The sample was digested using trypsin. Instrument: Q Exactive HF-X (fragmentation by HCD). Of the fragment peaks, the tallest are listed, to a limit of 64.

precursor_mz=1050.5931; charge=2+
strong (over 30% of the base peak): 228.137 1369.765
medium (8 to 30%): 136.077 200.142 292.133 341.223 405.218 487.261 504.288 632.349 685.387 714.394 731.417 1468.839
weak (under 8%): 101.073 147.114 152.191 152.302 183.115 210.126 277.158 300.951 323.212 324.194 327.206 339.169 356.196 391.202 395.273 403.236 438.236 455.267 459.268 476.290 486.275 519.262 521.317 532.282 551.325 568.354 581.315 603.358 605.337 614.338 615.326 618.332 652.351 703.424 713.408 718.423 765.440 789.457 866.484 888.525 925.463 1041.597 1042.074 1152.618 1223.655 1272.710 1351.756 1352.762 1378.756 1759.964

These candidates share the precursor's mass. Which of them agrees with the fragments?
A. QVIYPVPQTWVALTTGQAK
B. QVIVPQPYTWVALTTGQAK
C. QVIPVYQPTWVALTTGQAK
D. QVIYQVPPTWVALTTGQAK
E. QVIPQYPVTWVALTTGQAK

QVIYQVPPTWVALTTGQAK, candidate D.

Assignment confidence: 0.99
Marked peaks:
101.07 → a1
136.08 → imm(Y)
147.11 → y1
200.14 → a2
210.13 → b2-H2O
228.14 → b2
277.16 → IY internal
292.13 → YQ internal
323.21 → b3-H2O
324.19 → b3-NH3
341.22 → b3
391.20 → YQV internal
403.24 → y4
405.22 → IYQ internal
476.29 → a4
486.28 → b4-H2O
487.26 → b4-NH3
504.29 → b4
581.32 → PPTWV internal
605.34 → y6
614.34 → b5-H2O
615.33 → b5-NH3
632.35 → b5
652.35 → PPTWVA internal
685.39 → y13^2+
703.42 → a6
713.41 → b6-H2O
714.39 → b6-NH3
718.42 → y7
731.42 → b6
789.46 → y8
888.53 → y9
1041.60 → precursor-H2O^2+
1042.07 → precursor-NH3^2+
1272.71 → y12
1351.76 → y13-H2O
1352.76 → y13-H2O M+1
1369.77 → y13
1468.84 → y14
1759.96 → y16